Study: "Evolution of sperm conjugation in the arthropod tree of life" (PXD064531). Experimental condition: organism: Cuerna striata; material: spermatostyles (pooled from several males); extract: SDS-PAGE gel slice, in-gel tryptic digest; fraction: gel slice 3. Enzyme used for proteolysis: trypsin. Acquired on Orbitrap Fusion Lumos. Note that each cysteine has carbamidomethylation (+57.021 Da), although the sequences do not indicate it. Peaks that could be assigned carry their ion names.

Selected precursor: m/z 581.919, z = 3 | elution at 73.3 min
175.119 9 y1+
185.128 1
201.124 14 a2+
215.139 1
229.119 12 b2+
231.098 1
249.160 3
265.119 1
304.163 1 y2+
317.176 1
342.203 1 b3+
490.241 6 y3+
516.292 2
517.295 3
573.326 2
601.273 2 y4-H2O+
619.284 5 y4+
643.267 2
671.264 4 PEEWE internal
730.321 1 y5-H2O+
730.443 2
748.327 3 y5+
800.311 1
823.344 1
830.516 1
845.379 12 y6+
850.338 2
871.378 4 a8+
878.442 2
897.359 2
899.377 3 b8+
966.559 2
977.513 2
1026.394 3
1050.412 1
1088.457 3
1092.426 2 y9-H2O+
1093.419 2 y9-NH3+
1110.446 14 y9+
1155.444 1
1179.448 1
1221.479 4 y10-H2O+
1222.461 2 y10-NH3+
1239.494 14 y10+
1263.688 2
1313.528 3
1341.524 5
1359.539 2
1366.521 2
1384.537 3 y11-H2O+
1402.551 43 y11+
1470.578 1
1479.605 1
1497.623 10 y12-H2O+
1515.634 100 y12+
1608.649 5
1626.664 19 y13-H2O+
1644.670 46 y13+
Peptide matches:
* VELYEGGEPEEWER plus a sodium ion in place of a proton (+21.982 Da), site not determined, probability 90%
Protein match: Cytosol aminopeptidase (g.23098, A0A1B6G7K8)